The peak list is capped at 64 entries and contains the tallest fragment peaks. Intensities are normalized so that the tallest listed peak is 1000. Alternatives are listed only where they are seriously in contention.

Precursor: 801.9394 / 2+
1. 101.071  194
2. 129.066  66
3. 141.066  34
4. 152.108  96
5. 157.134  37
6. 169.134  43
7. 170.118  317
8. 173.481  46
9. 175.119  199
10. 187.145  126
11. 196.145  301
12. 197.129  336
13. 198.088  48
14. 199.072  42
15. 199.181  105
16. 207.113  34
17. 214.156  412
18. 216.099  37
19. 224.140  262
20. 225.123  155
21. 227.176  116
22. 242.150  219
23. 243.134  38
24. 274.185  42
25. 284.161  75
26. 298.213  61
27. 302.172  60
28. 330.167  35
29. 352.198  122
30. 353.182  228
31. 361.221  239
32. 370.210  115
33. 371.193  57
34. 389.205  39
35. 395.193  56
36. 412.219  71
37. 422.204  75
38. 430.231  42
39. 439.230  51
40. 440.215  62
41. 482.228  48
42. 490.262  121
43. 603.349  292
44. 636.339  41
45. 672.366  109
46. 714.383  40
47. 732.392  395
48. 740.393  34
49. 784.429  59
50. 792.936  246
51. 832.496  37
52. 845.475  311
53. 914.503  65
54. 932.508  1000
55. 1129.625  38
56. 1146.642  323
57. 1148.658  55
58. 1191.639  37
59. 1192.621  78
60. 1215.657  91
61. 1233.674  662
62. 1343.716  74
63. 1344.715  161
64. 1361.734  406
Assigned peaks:
175.119  y1+
274.185  y2+
361.221  y3+
490.262  y4+
603.349  y5+
732.392  y6+
845.475  y7+
932.508  y8+
1146.642  y9+
1233.674  y10+
1361.734  y11+
242.150  b2+
370.210  b3+
714.383  y6-H2O+
914.503  y8-H2O+
1215.657  y10-H2O+
1343.716  y11-H2O+
1344.715  y11-NH3+
672.366  y11-H2O++
224.140  b2-H2O+
225.123  b2-NH3+
352.198  b3-H2O+
353.182  b3-NH3+
439.230  b4-H2O+
440.215  b4-NH3+
740.393  b6-H2O+
371.193  b6-NH3++
101.071  a1+
214.156  a2+
792.936  parent-H2O++
198.088  int. QS-H2O
216.099  int. QS
243.134  int. IE
284.161  int. SK[hydroxyisobutyryl]-H2O
302.172  int. SK[hydroxyisobutyryl]
330.167  int. SIE
389.205  int. SK[hydroxyisobutyryl]S
412.219  int. QSK[hydroxyisobutyryl]-H2O
430.231  int. QSK[hydroxyisobutyryl]
Peptide: QLQSK[hydroxyisobutyryl]SIELESVR, probability 0.90
Monoisotopic mass: 1601.8624 Da | Mass error: +1.1 ppm | Backbone bonds with an ion: 11 of 12 | Taxon: Mus musculus | Precursor neutral mass: 1601.864 Da

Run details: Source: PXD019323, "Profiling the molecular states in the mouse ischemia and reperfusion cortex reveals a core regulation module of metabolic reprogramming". Sample species: Mus musculus. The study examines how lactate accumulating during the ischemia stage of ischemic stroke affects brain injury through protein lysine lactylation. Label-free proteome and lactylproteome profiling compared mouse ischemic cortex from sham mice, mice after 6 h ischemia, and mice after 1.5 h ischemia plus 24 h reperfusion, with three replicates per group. Digestion enzyme: trypsin. These are HCD spectra acquired on Q Exactive Plus.